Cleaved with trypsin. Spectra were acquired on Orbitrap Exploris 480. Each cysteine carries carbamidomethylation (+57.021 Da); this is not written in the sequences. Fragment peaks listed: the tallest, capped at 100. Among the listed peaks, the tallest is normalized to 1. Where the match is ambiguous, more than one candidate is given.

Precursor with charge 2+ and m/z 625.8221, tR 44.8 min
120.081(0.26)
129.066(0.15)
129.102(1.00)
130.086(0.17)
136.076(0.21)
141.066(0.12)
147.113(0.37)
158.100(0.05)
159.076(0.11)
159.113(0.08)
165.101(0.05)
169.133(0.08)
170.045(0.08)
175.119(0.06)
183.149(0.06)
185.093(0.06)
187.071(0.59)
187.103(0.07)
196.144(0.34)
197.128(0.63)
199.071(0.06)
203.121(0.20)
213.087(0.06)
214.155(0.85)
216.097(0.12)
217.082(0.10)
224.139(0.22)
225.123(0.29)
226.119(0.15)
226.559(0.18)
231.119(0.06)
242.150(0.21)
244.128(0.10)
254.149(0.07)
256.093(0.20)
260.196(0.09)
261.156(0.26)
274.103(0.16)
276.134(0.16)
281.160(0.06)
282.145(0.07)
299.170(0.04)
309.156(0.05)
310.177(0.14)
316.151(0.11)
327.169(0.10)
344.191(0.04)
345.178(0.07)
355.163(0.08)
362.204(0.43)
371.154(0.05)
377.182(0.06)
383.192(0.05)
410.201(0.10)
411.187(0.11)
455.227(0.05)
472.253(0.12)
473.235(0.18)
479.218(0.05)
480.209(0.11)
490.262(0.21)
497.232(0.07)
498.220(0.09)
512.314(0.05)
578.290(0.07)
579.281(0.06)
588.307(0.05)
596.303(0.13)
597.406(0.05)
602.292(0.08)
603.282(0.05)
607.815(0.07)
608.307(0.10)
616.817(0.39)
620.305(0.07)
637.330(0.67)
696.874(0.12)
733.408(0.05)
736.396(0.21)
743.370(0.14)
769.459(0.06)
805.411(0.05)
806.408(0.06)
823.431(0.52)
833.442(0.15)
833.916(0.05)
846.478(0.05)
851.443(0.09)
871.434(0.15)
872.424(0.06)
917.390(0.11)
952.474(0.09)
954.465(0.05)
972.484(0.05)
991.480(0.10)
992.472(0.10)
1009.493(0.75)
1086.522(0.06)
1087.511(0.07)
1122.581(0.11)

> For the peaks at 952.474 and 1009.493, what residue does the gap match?
For a gap of 57.019, the match is glycine (G), with residue mass 57.021.

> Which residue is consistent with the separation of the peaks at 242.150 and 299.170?
The gap amounts to 57.020; the matching residue is glycine (G) at residue mass 57.021.

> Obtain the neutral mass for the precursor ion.
Neutral mass = 2 × (m/z − 1.00728) = 1249.630 Da.

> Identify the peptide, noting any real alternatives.
QLGESVFQTNK (99%)

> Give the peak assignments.
129.102 y1-H2O, 214.155 a2, 1009.493 y9, 637.330 y5, 187.071 GE internal, 823.431 y7, 362.204 y3, 616.817 prec-H2O++, 147.113 y1, 225.123 b2-NH3, 261.156 y2, 120.081 immonium F, 224.139 b2-H2O, 490.262 y4, 736.396 y6, 242.150 b2, 256.093 GES-H2O internal, 473.235 y4-NH3, 130.086 y1-NH3, 274.103 GES internal, 276.134 FQ internal, 871.434 b8-H2O, 743.370 b7-H2O, 596.303 b6-H2O, 216.097 TN internal, 472.253 y4-H2O, 411.187 b4-NH3, 1122.581 y10, 159.076 GE-CO internal, 316.151 ESV internal, 992.472 y9-NH3, 991.480 y9-H2O, 244.128 y2-NH3, 410.201 b4-H2O, 217.082 ES internal, 952.474 y8, 498.220 b5-NH3, 497.232 b5-H2O, 282.145 b3-NH3, 620.305 y5-NH3, 345.178 y3-NH3, 1087.511 b10-NH3, 1086.522 b10-H2O, 806.408 y7-NH3, 281.160 b3-H2O, 377.182 FQT internal, 199.071 ES-H2O internal, 972.484 b9-H2O, 344.191 y3-H2O, 299.170 b3

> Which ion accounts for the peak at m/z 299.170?
The signal at m/z 299.170 is annotated b3: the first 3 residues (QLG), charge 1+.

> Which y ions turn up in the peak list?
y1, y2, y3, y4, y5, y6, y7, y8, y9 and y10.

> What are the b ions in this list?
b2 and b3.

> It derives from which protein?
Glycosyl hydrolase-like 10 domain-containing protein (Ferpe_1019, H9UC85), residues 149 to 159.